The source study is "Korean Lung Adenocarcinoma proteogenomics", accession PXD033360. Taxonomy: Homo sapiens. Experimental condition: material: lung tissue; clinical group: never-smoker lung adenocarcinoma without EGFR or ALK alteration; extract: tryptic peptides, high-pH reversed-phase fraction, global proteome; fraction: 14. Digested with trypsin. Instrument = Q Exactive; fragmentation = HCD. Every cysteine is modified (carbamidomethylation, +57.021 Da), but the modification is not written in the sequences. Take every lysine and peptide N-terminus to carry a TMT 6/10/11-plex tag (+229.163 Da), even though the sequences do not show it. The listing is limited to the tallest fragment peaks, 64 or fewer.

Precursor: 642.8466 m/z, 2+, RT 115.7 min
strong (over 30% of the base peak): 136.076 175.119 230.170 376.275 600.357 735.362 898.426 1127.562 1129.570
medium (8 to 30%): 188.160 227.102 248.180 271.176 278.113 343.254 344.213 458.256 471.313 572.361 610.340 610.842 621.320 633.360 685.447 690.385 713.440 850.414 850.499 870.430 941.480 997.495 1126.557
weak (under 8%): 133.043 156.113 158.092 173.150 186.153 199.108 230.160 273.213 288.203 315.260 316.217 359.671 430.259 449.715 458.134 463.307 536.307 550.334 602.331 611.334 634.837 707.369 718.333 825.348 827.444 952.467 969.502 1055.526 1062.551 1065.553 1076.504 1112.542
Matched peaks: 175.119 = y1 | 288.203 = y2 | 550.334 = y4 | 827.444 = y6 | 941.480 = y7 | 344.213 = b1 | 458.256 = b2 | 621.320 = b3 | 735.362 = b4 | 898.426 = b5 | 997.495 = b6 | 158.092 = y1-NH3 | 271.176 = y2-NH3 | 718.333 = b4-NH3 | 316.217 = a1 | 430.259 = a2 | 707.369 = a4 | 870.430 = a5 | 969.502 = a6 | 136.076 = immonium Y | 230.170 = tag ion
Sequences that fit:
- NNYNYVIR (very strong)
PTMs: only the fixed ones; Elemental formula: C55[13C]4H90N15[15N]O16; Calculated monoisotopic mass: 1283.6825 Da; Precursor mass error: -3.0 ppm; Backbone bonds with an ion: 7 of 7; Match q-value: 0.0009; Observed mass: 1283.679 Da
Probably mixed in: LQEIHPECGPCK (3+), giving 376.275 = y1 | 471.313 = b2 | 536.307 = y2 | 600.357 = b3 | 633.360 = y3 | 690.385 = y4 | 713.440 = b4 | 850.414 = y5 | 850.499 = b5 | 1076.504 = y7